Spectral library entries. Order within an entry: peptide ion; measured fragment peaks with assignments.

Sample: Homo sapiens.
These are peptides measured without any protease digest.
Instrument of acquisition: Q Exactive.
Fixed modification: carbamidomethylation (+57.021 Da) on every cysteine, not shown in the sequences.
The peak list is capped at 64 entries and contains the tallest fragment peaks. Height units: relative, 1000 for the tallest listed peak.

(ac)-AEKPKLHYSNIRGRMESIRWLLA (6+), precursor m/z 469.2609
102.055 (58) = imm E
104.053 (24) = imm M
110.071 (54) = imm H
114.055 (69) = b1
116.071 (60)
120.081 (226)
129.102 (438)
132.102 (26)
136.076 (113) = imm Y
157.133 (20)
159.091 (72) = imm W
159.112 (23)
166.086 (20)
173.092 (37)
173.128 (42) = internal-SI-CO
199.180 (22)
201.122 (56) = internal-SI
226.154 (30) = internal-KP
240.134 (75)
259.122 (25)
311.145 (21)
393.248 (20)
430.906 (20)
460.265 (20)
526.293 (43)
588.313 (44)
645.860 (22)
650.306 (22)
701.363 (25) = y17 3+
703.361 (20)
738.379 (33)
816.448 (24)
822.444 (21)
846.482 (38) = b7
1131.596 (58)
1221.668 (37)
1226.688 (41)
1576.864 (46)
1628.866 (45)
1760.914 (52)
1801.984 (84) = y15
1854.009 (150)
1965.038 (155) = y16
1985.059 (83)
2013.060 (62)
2102.115 (77) = y17
2126.129 (38)
2209.214 (61)
2215.183 (225) = y18
2238.181 (27)
2309.217 (182) = b19
2323.270 (35)
2343.266 (59) = y19
2351.263 (30)
2440.326 (570) = y20
2477.296 (90) = b20-H2O
2495.303 (236) = b20
2566.370 (127)
2580.389 (599) = a21
2581.429 (95)
2608.386 (1000) = b21
2679.456 (933) = y22-H2O
2693.477 (455) = a22
2721.465 (568) = b22
Assignment confidence: firm